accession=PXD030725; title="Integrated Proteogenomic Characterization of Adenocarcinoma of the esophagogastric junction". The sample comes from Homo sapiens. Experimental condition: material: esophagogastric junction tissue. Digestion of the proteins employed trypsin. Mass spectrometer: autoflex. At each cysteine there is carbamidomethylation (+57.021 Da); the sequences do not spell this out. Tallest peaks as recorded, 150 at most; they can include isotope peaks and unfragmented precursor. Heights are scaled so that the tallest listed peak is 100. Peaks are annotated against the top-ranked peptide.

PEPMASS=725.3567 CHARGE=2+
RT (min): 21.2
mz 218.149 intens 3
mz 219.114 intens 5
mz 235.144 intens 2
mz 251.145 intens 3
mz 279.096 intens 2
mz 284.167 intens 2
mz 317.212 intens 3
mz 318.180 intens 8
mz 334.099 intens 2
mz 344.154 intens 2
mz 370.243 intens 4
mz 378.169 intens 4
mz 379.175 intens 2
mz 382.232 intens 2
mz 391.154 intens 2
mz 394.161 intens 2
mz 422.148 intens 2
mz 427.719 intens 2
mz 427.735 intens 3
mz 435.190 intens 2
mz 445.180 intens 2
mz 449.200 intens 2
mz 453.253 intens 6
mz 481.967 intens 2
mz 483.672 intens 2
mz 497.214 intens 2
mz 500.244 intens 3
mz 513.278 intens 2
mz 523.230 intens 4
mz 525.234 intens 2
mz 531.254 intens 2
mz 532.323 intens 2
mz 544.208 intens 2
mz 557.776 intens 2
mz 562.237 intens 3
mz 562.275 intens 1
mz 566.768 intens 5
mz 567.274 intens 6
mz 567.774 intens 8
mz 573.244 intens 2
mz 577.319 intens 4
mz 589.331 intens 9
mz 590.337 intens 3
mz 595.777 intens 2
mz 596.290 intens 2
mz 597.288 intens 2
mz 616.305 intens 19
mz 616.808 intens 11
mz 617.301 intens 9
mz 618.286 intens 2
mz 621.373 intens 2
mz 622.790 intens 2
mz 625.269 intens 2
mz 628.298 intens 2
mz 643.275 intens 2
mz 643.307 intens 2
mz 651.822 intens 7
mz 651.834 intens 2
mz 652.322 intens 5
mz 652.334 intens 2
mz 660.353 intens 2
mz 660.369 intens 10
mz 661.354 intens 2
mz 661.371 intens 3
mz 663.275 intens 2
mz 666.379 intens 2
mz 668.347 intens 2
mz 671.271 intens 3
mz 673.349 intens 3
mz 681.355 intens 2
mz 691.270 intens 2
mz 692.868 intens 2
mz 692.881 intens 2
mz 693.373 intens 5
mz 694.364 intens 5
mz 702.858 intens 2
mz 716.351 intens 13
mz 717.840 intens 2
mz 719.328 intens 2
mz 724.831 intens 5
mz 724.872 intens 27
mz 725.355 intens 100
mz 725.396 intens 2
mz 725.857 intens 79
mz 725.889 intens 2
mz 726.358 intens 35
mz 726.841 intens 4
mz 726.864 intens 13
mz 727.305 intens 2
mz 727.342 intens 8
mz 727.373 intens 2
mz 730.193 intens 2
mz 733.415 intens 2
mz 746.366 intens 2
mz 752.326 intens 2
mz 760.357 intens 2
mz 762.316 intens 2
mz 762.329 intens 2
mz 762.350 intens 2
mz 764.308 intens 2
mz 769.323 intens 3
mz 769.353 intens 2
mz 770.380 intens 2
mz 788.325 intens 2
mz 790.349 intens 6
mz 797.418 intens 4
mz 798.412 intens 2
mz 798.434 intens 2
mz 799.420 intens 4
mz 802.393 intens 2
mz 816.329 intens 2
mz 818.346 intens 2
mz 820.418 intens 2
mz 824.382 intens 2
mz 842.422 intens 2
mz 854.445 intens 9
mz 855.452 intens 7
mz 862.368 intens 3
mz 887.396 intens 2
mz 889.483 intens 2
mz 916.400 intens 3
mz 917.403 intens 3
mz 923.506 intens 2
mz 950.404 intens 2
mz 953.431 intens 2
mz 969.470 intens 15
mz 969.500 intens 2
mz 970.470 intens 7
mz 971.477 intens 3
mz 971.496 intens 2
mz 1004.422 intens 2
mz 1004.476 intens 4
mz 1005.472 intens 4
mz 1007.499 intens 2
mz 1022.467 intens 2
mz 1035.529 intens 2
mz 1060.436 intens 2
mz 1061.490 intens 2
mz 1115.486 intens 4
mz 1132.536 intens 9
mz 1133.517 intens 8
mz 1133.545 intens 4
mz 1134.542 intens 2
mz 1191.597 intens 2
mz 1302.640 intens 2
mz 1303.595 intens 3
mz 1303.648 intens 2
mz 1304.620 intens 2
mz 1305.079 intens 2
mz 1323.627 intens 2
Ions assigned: 218.149 [y2 +AK] | 317.212 [y3 +V] | 589.331 [y6 +GSQ] | 660.369 [y7 +A] | 797.418 [y8 +H] | 854.445 [y9 +G] | 427.735 [y9++] | 969.470 [y10 +D] | 1132.536 [y11 +Y] | 566.768 [y11++] | 616.305 [y12++ +V] | 1302.640 [y13 +A] | 651.822 [y13++] | 219.114 [b2 +FA] | 318.180 [b3 +V] | 790.349 [b7] | 1133.517 [b11] | 1303.595 [b13 +VA] | 557.776 [y11-H2O++] | 1115.486 [b11-H2O] | 643.307 [b13-H2O++] | 762.350 [a7] | 716.351 [p-H2O++] | 725.355 [p++] | 279.096 [internal YD] | 344.154 [internal AGSQ] | 449.200 [internal AVYD] | 567.274 [y11++ 13C] | 567.774 [y11++ 13C2] | 590.337 [y6 13C] | 616.808 [y12++ 13C] | 652.322 [y13++ 13C] | 661.371 [y7 13C] | 725.857 [p++ 13C] | 726.358 [p++ 13C2] | 726.864 [p++ 13C3] | 855.452 [y9 13C] | 970.470 [y10 13C] | 971.477 [y10 13C2] | 1133.545 [y11 13C] | 1134.542 [y11 13C2] | 1303.648 [y13 13C]
Match: FAVYDGHAGSQVAK 99%
Theoretical neutral mass: 1448.7048 Da | Intensity explained: 61% | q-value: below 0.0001 | From protein: Protein phosphatase 1A (PPM1A, P35813) | Location: 56-69 | Neutral mass: 1448.699 Da